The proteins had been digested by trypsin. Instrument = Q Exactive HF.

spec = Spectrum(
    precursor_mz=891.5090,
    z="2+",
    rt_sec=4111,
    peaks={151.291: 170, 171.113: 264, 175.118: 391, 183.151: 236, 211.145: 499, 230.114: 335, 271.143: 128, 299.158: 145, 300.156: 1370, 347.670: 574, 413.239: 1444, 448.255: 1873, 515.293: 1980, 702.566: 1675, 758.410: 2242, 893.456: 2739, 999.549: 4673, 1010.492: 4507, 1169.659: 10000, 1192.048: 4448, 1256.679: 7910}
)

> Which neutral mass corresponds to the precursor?
The value is 1781.003 Da, the product of (m/z − 1.00728) and 2.

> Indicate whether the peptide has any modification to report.
Negative.

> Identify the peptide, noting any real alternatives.
LGELLSGIQLTAAPAATR, probability 99%

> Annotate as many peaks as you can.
{"b2+": 171.113, "y1+": 175.118, "b3+": 300.156, "b4+": 413.239, "y5+": 515.293, "y8+": 758.410, "y10+": 999.549, "y12+": 1169.659, "y13+": 1256.679}